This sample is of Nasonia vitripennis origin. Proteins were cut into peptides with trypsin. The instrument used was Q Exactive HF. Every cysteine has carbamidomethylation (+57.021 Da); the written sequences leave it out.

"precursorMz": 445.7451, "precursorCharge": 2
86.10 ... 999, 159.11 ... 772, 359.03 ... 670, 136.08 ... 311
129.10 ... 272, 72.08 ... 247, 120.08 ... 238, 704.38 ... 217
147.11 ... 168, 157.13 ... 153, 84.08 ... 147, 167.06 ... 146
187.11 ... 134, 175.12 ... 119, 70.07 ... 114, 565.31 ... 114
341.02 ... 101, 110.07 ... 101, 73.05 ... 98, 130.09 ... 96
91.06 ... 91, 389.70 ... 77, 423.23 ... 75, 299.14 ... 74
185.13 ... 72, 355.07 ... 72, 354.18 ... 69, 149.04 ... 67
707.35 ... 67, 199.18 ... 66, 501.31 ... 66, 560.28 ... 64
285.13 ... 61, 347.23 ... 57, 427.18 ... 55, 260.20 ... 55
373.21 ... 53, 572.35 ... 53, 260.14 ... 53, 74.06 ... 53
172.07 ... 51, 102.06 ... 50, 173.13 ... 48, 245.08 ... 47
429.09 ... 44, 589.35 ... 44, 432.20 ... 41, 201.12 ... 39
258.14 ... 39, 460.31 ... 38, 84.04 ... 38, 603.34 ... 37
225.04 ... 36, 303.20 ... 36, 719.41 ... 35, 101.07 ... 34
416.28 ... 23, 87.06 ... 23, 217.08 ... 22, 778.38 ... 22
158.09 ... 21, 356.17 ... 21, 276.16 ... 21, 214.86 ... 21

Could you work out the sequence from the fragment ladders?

Precursor: m/z 445.7451; charge: 2+; neutral mass: 889.476 Da.

Series: y; read from: C-terminus; start: water plus a proton (19.018):
y1 147.11: +128.09 = K
y2 260.20: +113.09 = L/I
y3 347.23: +87.03 = S
y4 460.31: +113.08 = L/I
y5 589.35: +129.04 = E
y6 704.38: +115.03 = D
Final y -> MH+: 186.10 = maybe S + V; order not shown

What the steps support is [186.10]DELSLK; they leave the rest open. Any L could be I.

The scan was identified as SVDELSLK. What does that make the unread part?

186.10 Da is SV, whose residues add up to 186.100.
Peptide mass: 889.476 Da (calculated).

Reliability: very strong, 99%
Fragment ions: 72.08 -> V immonium | 84.04 -> E-H2O immonium | 84.08 -> K-NH3 immonium | 86.10 -> L/I immonium | 102.06 -> E immonium | 129.10 -> y1-H2O+ | 130.09 -> y1-NH3+ | 147.11 -> y1+ | 159.11 -> a2+ | 187.11 -> b2+ | 260.20 -> y2+ | 347.23 -> y3+ | 460.31 -> y4+ | 589.35 -> y5+ | 704.38 -> y6+